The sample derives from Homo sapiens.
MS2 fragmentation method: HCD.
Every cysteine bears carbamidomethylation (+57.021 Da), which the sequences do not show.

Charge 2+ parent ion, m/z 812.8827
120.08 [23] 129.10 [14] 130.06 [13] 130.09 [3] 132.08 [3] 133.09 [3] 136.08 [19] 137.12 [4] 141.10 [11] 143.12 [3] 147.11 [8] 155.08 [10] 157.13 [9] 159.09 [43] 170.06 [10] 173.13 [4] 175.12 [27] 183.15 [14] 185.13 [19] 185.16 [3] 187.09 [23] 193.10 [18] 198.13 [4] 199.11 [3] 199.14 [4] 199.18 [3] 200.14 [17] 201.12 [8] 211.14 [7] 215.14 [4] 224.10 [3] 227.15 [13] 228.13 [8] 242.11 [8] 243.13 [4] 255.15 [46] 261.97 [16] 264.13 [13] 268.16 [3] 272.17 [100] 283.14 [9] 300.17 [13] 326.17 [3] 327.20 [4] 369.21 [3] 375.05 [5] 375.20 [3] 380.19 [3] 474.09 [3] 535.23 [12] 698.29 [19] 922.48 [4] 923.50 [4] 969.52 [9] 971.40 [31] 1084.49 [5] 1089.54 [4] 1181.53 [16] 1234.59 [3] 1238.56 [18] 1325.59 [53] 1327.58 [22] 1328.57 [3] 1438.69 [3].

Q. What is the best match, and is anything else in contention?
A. WISGPLCLYCAER
P(correct): 99%

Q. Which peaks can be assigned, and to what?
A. {"y1": 175.12, "y3": 375.20, "y4": 535.23, "y5": 698.29, "y7": 971.40, "y8": 1084.49, "y9": 1181.53, "y10": 1238.56, "y11": 1325.59, "y12": 1438.69, "b2": 300.17, "a2": 272.17, "internal GP": 155.08, "internal IS-CO": 173.13, "internal PL-CO": 183.15, "internal IS": 201.12, "internal PL": 211.14, "internal SGP-H2O": 224.10, "internal SGP": 242.11, "internal GPL": 268.16, "imm Y": 136.08, "imm W": 159.09}

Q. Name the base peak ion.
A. The ion a2 accounts for m/z 272.17: the first 2 residues (WI), charge 1+, minus CO.

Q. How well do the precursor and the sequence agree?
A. The calculated m/z is 812.8842, so the error is -1.8 ppm.

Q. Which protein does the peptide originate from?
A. NADPH oxidase 4 (NOX4, Q9NPH5), residues 286 to 298.

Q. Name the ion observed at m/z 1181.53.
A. You are looking at y9 at m/z 1181.53, which corresponds to the last 9 residues (PLCLYCAER), charge 1+.